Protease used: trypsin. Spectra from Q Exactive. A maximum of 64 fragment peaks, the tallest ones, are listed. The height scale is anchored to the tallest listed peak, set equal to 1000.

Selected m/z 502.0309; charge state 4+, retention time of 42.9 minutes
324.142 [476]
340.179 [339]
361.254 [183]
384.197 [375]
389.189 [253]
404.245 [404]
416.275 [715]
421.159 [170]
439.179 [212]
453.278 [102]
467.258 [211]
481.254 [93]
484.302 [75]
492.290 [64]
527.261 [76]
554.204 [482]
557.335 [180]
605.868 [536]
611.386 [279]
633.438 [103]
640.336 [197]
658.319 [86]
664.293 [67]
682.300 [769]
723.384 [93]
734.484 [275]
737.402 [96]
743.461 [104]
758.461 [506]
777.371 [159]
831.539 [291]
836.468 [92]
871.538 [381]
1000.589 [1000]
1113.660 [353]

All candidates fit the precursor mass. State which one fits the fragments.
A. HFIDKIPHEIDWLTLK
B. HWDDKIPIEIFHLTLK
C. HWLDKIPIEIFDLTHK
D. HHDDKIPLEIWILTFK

Answer: B

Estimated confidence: 99%
Fragment ions:
ion	m/z
y5	611.386
y6	758.461
y7	871.538
y8	1000.589
y9	1113.660
y9^2	557.335
y10^2	605.868
y10^3	404.245
b2	324.142
b3	439.179
b4	554.204
b5	682.300
y8-17^2	492.290
b3-18	421.159
b5-18	664.293
b6-18	777.371
b6-18^2	389.189
int EIFH	527.261
int PIEIFH	737.402